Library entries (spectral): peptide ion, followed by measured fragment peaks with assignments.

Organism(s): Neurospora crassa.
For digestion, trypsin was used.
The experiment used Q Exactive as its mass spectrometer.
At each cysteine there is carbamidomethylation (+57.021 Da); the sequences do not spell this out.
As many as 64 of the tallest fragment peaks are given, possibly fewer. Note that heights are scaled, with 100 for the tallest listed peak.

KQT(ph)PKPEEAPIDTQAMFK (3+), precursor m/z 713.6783
101.072=16 [imm(Q)]; 102.056=11 [imm(E)]; 104.053=9 [imm(M)]; 110.072=27; 115.087=19; 120.081=77 [b2-H2O 2+]; 129.103=100 [y1-H2O]; 130.087=19 [y1-NH3]; 131.081=12; 136.062=12
136.076=42; 141.102=13; 143.118=10; 147.113=29 [y1]; 152.057=18; 159.077=10; 167.082=14; 169.098=14; 171.113=9; 173.129=9
175.119=35; 183.149=49; 185.092=13; 198.123=9; 199.108=15; 199.181=63; 201.123=12; 202.083=11; 208.366=9; 211.143=16
218.151=15; 226.119=15; 226.155=15; 227.102=21; 227.177=15; 240.135=13 [b2-NH3]; 244.165=9; 257.161=17 [b2]; 294.183=16 [y2]; 309.193=12
326.172=17 [internal-PID]; 340.198=21 [b3-H3PO4]; 356.145=12 [internal-PEE]; 416.177=11 [internal-DTQA]; 427.178=12; 471.270=32; 496.265=12 [y4]; 525.770=9 [y9 2+]; 581.290=11; 586.333=45
615.351=9; 626.319=11 [internal-PIDTQA]; 643.834=12; 652.332=9 [internal-PKPEEA]; 664.330=10; 665.845=20; 681.344=29; 696.429=9; 697.405=27; 725.365=12 [y6]
742.398=10; 840.390=25 [y7]; 953.479=14 [y8]; 1050.532=19 [y9]
Estimated probability: 0.99